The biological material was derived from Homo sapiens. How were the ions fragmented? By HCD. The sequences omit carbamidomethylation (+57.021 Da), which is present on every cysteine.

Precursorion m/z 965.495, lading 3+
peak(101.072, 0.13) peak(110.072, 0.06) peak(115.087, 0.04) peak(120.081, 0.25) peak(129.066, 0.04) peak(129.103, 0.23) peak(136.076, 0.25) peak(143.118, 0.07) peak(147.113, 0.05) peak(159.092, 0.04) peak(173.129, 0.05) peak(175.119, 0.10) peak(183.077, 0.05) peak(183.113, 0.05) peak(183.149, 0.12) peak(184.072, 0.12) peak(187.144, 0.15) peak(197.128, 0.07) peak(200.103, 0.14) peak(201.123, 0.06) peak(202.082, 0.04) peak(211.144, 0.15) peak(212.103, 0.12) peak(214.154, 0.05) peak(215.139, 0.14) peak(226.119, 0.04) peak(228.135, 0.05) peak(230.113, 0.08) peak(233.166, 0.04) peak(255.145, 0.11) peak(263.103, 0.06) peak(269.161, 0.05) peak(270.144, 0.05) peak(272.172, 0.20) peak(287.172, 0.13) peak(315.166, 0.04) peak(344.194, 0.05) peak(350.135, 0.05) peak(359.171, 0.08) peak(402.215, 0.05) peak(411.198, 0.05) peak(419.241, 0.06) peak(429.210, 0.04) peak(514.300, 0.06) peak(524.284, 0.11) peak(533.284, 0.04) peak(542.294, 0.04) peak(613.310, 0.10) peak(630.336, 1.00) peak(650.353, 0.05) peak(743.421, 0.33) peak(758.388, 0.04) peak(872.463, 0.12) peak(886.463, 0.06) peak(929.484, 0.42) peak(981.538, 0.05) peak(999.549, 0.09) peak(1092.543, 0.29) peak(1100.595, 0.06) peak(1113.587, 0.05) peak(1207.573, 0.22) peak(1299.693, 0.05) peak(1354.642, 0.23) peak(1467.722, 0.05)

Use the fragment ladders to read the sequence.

A precursor at m/z 965.495 with charge 3+ means a neutral mass of 2893.463 Da.

y series, reading in from the C-terminus, initial value water plus a proton (19.018):
y1 175.119: +156.101 = R
y2 272.172: +97.053 = P
y3 419.241: +147.069 = F
y4 533.284: +114.043 = N
y5 630.336: +97.052 = P
y6 743.421: +113.085 = L/I
y7 872.463: +129.042 = E
y8 929.484: +57.021 = G
y9 1092.543: +163.059 = Y
y10 1207.573: +115.030 = D
y11 1354.642: +147.069 = F
y12 1467.722: +113.080 = L/I
Subtracting the last y ion from MH+: 1426.75 = an unresolved gap

Here is the b series, read from the N-terminus and starting from a proton (1.007):
b? 202.082: +201.075 = a gap that could be N + S
b? 315.166: +113.084 = L/I
b? 429.210: +114.044 = a gap consistent with N, or G + G
b? 542.294: +113.084 = L/I
b? 886.463: +344.169 = an unresolved gap
b? 999.549: +113.086 = L/I
b? 1100.595: +101.046 = T
b? 1299.693: +199.098 = a gap that could be A + Q

From b 1299.693, y 1467.722 and the neutral mass: 128.06 = Q

What the steps support is [201.075]L[114.044]L[344.169]LT[199.098]QLFDYGELPNFPR; they leave the rest open. L stands for leucine or isoleucine, which have the same mass.

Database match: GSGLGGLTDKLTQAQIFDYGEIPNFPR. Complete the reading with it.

201.075 = GSG (calculated 201.075)
114.044 = GG (calculated 114.043)
344.169 = TDK (calculated 344.170)
199.098 = QA (calculated 199.096)
Total: 2893.461 Da calculated, 2893.463 Da from the precursor.

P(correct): 0.99
Ion assignments: {"175.12": "y1", "272.17": "y2", "419.24": "y3", "533.28": "y4", "630.34": "y5", "743.42": "y6", "872.46": "y7", "929.48": "y8", "1092.54": "y9", "1207.57": "y10", "1354.64": "y11", "1467.72": "y12", "202.08": "b3", "315.17": "b4", "429.21": "b6", "542.29": "b7", "886.46": "b10", "999.55": "b11", "1100.60": "b12", "1299.69": "b14", "650.35": "b14++", "255.15": "y2-NH3", "402.22": "y3-NH3", "613.31": "y5-NH3", "184.07": "b3-H2O", "411.20": "b6-H2O", "524.28": "b7-H2O", "981.54": "b11-H2O", "287.17": "a4", "514.30": "a7", "183.15": "internal-IP-CO", "187.14": "internal-LT-CO", "197.13": "internal-LT-H2O", "200.10": "internal-QA", "211.14": "internal-IP", "212.10": "internal-PN", "215.14": "internal-LT", "228.14": "internal-GLG", "230.11": "internal-TQ", "263.10": "internal-FD", "350.14": "internal-YGE", "359.17": "internal-PNF", "101.07": "imm Q", "120.08": "imm F", "136.08": "imm Y"}